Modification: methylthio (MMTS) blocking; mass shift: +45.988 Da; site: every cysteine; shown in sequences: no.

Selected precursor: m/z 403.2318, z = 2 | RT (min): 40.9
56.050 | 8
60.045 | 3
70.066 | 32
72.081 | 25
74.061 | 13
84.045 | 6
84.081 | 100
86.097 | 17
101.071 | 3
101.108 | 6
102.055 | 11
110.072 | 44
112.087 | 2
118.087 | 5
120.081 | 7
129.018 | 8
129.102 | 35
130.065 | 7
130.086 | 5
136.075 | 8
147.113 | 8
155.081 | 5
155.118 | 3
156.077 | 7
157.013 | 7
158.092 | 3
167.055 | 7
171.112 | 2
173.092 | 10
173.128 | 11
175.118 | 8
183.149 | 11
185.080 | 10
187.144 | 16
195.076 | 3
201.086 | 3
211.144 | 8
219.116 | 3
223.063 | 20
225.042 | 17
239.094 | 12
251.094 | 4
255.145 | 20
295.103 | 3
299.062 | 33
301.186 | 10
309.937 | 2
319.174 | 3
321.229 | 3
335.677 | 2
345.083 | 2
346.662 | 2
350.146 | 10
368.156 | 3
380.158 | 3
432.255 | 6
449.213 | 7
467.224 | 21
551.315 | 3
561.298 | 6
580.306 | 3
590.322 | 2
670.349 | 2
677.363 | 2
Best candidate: KPLPDHV
Certainty: moderate, 80%
Alternative assignments: other - very low, 20%
Measured neutral mass: 804.449 Da
Peaks accounted for: {"immonium P": 70.066, "immonium V": 72.081, "immonium K-NH3": 84.081, "immonium L/I": 86.097, "a1": 101.108, "immonium H": 110.072, "y1": 118.087, "y2": 255.145, "b3-H2O": 321.229, "internal-PDH": 350.146, "y4-H2O": 449.213, "y4": 467.224, "b5": 551.315, "y5": 580.306, "y6": 677.363}

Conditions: The analysed material came from Homo sapiens. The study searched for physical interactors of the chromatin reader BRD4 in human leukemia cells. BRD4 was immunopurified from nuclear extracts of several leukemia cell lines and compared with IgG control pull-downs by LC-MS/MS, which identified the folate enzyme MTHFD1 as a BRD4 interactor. Recorded for this sample: material: nuclear extract of leukemia cells; treatment: anti-BRD4 pull-down; extract: BRD4 immunopurification, on-bead digest. enzyme=trypsin. The spectra come from Q Exactive, and fragmentation was by HCD.